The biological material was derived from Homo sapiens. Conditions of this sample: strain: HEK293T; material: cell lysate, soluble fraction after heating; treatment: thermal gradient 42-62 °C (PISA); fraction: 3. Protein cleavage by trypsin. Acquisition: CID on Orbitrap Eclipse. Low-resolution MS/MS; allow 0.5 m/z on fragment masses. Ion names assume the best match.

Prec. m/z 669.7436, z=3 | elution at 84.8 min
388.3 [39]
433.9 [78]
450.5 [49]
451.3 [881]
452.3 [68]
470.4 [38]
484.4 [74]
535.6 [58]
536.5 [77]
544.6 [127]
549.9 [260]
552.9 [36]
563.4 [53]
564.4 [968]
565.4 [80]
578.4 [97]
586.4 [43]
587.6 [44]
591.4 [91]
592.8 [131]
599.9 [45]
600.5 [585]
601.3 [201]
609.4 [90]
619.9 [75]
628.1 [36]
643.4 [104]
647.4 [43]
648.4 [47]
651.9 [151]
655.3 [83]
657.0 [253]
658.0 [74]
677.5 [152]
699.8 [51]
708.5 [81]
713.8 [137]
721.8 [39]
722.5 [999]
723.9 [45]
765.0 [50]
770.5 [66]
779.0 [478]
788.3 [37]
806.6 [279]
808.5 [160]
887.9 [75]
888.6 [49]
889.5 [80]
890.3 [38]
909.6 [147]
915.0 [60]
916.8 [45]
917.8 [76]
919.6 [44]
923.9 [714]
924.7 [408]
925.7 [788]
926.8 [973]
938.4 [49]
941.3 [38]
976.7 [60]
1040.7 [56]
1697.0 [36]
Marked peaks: 451.3 -> y1 +K(tmtpro) | 564.4 -> y2 +L | 677.5 -> y3 +I | 808.5 -> y4 +M | 909.6 -> y5 +T | 1040.7 -> y6 +M | 433.9 -> b2++ +(tmtpro)-K(tmtpro)E | 484.4 -> b3++ +T | 549.9 -> b4++ +M | 600.5 -> b5++ +T | 722.5 -> b7++ +MI | 779.0 -> b8++ +L | 591.4 -> b5-H2O++ | 657.0 -> b6-H2O++ | 713.8 -> b7-H2O++ or b7-NH3++ | 452.3 -> y1 isotope | 565.4 -> y2 isotope
Possible sequences:
1. (tmtpro)-K(tmtpro)ETMTMILK(tmtpro) - 99%
Mods: a TMTpro tag on the N-terminus, a TMTpro tag on K1 and a TMTpro tag on K9; Mass error: -0.0 ppm; Matched intensity: 48%; Cleavages seen: 7 of 8; Taxon: Homo sapiens; Precursor neutral mass: 2006.209 Da